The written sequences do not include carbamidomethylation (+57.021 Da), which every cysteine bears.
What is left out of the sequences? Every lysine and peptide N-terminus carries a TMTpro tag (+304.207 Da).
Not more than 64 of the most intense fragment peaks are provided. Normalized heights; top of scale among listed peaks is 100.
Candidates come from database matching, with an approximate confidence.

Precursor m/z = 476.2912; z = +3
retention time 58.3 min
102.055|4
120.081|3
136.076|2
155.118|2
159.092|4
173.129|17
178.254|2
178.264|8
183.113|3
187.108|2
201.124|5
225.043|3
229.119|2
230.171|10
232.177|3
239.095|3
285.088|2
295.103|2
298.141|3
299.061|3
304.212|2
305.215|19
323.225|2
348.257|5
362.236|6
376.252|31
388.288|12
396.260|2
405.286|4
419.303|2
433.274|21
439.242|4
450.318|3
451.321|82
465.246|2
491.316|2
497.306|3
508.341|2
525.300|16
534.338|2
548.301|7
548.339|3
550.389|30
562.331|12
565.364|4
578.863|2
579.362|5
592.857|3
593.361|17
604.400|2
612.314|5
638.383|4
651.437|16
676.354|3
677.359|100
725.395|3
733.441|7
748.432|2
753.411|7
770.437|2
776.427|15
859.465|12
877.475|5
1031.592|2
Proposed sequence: AWDVTVK
ID confidence: near certain
Runners-up: none close
Modified residues: only the fixed ones
Elemental formula: C54[13C]14H109N11[15N]4O17
Precursor error: +2.9 ppm
Intensity explained: 66%
Bonds covered: 6 of 6
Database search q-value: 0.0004
Measured neutral mass: 1425.852 Da
Annotation:
102.055|4 unassigned
120.081|3 unassigned
136.076|2 unassigned
155.118|2 unassigned
159.092|4 W immonium
173.129|17 int(VT-28)
178.254|2 unassigned
178.264|8 unassigned
183.113|3 int(VT-18)
187.108|2 unassigned
201.124|5 int(VT)
225.043|3 unassigned
229.119|2 unassigned
230.171|10 unassigned
232.177|3 unassigned
239.095|3 unassigned
285.088|2 unassigned
295.103|2 unassigned
298.141|3 unassigned
299.061|3 unassigned
304.212|2 unassigned
305.215|19 cleaved tag
323.225|2 unassigned
348.257|5 a1
362.236|6 unassigned
376.252|31 b1
388.288|12 unassigned
396.260|2 unassigned
405.286|4 unassigned
419.303|2 unassigned
433.274|21 y5^2
439.242|4 unassigned
450.318|3 unassigned
451.321|82 y1
465.246|2 unassigned
491.316|2 unassigned
497.306|3 unassigned
508.341|2 unassigned
525.300|16 unassigned
534.338|2 a2
548.301|7 unassigned
548.339|3 unassigned
550.389|30 y2
562.331|12 b2
565.364|4 unassigned
578.863|2 unassigned
579.362|5 unassigned
592.857|3 unassigned
593.361|17 unassigned
604.400|2 unassigned
612.314|5 unassigned
638.383|4 unassigned
651.437|16 y3
676.354|3 unassigned
677.359|100 b3
725.395|3 unassigned
733.441|7 unassigned
748.432|2 a4
753.411|7 unassigned
770.437|2 unassigned
776.427|15 b4
859.465|12 b5-18
877.475|5 b5
1031.592|2 unassigned

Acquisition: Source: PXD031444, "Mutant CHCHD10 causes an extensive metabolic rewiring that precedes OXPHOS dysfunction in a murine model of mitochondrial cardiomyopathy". Sample origin: Mus musculus. Recorded for this sample: material: heart. The peptides result from digestion with trypsin. Mass spectrometer: Orbitrap Fusion Lumos. Fragmentation method: HCD.